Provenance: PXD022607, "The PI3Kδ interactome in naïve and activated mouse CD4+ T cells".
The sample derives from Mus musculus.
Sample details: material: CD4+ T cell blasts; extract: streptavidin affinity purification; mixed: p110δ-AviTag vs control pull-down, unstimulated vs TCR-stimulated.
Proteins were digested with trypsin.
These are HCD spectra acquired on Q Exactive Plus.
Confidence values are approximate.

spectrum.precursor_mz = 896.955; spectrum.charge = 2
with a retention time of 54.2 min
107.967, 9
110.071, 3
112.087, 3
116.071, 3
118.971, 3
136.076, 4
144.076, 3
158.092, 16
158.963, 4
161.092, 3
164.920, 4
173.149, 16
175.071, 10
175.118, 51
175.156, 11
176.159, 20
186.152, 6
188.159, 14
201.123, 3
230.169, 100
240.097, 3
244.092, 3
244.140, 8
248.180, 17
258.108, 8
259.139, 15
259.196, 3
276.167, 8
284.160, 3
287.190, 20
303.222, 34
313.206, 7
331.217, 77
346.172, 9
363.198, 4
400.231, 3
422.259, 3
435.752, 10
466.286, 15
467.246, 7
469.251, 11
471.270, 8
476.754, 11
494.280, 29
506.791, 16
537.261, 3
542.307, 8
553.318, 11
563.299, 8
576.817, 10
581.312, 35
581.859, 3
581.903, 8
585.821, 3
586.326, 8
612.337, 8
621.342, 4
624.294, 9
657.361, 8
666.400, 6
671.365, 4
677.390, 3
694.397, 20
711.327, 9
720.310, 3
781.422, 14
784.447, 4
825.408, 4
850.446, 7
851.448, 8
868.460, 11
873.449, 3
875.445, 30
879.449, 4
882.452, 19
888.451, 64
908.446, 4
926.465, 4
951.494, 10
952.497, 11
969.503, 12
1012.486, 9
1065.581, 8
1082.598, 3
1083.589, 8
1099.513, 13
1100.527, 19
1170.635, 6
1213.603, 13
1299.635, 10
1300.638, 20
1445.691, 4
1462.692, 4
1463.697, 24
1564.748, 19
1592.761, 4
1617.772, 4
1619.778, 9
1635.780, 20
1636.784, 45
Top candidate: [TMT6plex]-TYSLSSTLSSSSSTR 0.99
Matched intensity: 52%
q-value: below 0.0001
Source protein: Cyclin-T1 (Ccnt1, Q9QWV9)
Organism: Mus musculus
Measured neutral mass: 1791.895 Da
Residues whose order the peaks leave open: none
Identified fragments: R-NH3 immonium 112.087 | Y immonium 136.076 | y1-NH3 158.092 | internal SS 175.071 | y1 175.118 | internal SL 201.123 | intact tag 230.169 | y2-NH3 259.139 | y2 276.167 | a1 303.222 | b1 331.217 | y3-NH3 346.172 | y3 363.198 | a2 466.286 | b2 494.280 | y5 537.261 | a3 553.318 | b3-H2O 563.299 | b3 581.312 | y6 624.294 | a4 666.400 | b4 694.397 | y7 711.327 | b5 781.422 | b6-H2O 850.446 | b6 868.460 | prec-NH3^2 888.451 | b7-H2O 951.494 | b7-H2O M+1 952.497 | b7 969.503 | y10 1012.486 | b8 1082.598 | y11 1099.513 | y13 1299.635 | y14 1462.692